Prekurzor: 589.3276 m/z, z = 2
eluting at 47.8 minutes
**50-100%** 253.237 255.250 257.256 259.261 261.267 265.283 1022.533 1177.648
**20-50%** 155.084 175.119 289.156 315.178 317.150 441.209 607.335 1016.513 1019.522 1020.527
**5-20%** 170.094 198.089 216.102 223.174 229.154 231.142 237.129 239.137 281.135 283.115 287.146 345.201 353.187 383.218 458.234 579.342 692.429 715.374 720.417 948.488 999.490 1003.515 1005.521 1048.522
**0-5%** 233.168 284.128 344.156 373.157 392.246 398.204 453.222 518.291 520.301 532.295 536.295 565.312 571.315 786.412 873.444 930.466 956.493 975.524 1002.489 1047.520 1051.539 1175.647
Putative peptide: [TMTpro]-SAGSIPGER, probability 0.90
PTMs: a TMTpro tag on the N-terminus; Chemical formula: C43[13C]7H85N13[15N]2O17; Theoretical neutral mass: 1176.6423 Da; Precursor error: -1.4 ppm; Explained intensity: 17%; Bond coverage: 6 of 8; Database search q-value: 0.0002; Observed mass: 1176.641 Da
Assigned peaks:
* 175.119 = y1
* 458.234 = y4
* 571.315 = y5
* 715.374 = y7
* 786.412 = y8
* 392.246 = b1
* 520.301 = b3
* 607.335 = b4
* 720.417 = b5
* 344.156 = y3-NH3
* 441.209 = y4-NH3
* 579.342 = a4
* 692.429 = a5
* 1177.648 = prec

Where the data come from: This one is from Cricetulus griseus. Recorded for this sample: run type: fraction series; strain: CHO-K1 GS; material: cells; extract: tryptic peptides, high pH reversed-phase fraction; fraction: fraction 2. The enzyme used for digestion was trypsin. What were the spectra measured on? timsTOF Pro.